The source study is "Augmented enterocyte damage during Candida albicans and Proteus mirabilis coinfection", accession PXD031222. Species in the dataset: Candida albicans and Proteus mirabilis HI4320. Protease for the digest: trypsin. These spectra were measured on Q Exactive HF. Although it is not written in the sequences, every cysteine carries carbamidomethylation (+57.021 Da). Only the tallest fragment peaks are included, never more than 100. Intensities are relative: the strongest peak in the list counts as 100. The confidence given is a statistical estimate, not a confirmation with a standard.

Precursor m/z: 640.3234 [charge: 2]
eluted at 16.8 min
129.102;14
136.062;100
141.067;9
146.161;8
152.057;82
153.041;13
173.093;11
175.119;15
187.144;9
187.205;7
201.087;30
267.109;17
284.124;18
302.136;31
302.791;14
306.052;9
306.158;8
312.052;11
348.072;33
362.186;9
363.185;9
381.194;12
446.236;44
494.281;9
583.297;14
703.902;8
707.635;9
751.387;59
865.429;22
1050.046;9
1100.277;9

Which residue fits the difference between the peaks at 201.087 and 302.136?
For a gap of 101.049, the match is threonine (T), with residue mass 101.048.

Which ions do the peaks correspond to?
173.093 a2; 175.119 y1; 201.087 b2; 284.124 b3-H2O; 302.136 b3; 306.158 PAH internal; 446.236 y4; 583.297 y5; 751.387 y7; 865.429 y8

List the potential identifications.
{"AETLNPAHPSSR": "very strong"}

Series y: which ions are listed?
y1, y4, y5, y7 and y8.

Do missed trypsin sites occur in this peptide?
Missed sites: 0.

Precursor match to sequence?
With a calculated m/z of 640.3231, the error comes to +0.5 ppm.

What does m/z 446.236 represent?
Identity of m/z 446.236: y4 - the last 4 residues (PSSR), charge 1+.